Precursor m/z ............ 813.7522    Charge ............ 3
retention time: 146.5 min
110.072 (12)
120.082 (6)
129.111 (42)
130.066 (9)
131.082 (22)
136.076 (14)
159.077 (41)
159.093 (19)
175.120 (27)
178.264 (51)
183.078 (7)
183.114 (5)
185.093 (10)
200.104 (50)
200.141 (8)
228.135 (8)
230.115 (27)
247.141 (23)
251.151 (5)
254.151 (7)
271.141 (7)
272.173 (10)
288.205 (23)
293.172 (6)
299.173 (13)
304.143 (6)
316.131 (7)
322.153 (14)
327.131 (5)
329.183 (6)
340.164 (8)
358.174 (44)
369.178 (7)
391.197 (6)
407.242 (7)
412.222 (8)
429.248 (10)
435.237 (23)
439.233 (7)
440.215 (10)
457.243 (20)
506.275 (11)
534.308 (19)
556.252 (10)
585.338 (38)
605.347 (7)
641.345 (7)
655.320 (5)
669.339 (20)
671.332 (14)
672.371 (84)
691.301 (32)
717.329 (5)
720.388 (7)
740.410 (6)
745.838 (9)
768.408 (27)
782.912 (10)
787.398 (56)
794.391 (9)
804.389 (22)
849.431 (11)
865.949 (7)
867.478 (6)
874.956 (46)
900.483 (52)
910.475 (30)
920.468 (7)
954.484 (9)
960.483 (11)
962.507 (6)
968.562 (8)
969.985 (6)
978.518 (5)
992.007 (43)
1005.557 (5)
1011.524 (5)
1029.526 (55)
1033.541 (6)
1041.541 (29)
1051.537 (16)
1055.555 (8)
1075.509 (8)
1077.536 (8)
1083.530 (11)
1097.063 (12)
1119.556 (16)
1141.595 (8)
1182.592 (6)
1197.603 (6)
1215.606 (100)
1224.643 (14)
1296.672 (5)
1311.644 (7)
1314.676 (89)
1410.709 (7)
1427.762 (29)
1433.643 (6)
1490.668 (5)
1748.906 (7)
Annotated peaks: 175.120: y1, 288.205: y2, 585.338: y5, 293.172: y5^2+, 672.371: y6, 787.398: y7, 900.483: y8, 1029.526: y9, 1215.606: y10, 1314.676: y11, 1427.762: y12, 782.912: y13^2+, 1748.906: y15, 874.956: y15^2+, 910.475: y16^2+, 992.007: y17^2+, 1041.541: y18^2+, 159.077: b2, 230.115: b3, 358.174: b4, 457.243: b5, 1224.643: b12, 1011.524: y9-18, 1197.603: y10-18, 1296.672: y11-18, 865.949: y15-18^2+, 1097.063: y19-17^2+, 340.164: b4-18, 439.233: b5-18, 440.215: b5-17, 131.082: a2, 429.248: a5, 185.093: internal PS, 200.104: internal AQ, 200.141: internal QV-28, 228.135: internal QV, 251.151: internal HI, 271.141: internal AAQ, 299.173: internal AQV, 304.143: internal PSH-18, 316.131: internal WE, 322.153: internal PSH, 391.197: internal QVY, 435.237: internal PSHI, 534.308: internal PSHIV, 720.388: internal PSHIVW, 110.072: immonium H, 136.076: immonium Y, 159.093: immonium W
First choice: SAAQVYAPSHIVWELDSPAEIR, probability 99%
Explained intensity: 68%
Bonds covered: 17 of 21
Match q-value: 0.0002
Protein: Hypothetical conserved protein (RHE_CH03807, Q2K3N1)
Protein's organism: Rhizobium etli
Measured neutral mass: 2438.235 Da
Stretches of unproven order: S1-A2, P8-S9, P18-E20

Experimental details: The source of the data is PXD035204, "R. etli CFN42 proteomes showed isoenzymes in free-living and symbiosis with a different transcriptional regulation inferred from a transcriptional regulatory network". The sample material stems from Rhizobium etli CFN 42. Conditions of this sample: strain: CFN42; material: bacteroids from root nodules; setting: symbiosis with Phaseolus vulgaris; time: 18 days post-inoculation. Digestion protease: trypsin. Precursors were fragmented using HCD; instrument: LTQ.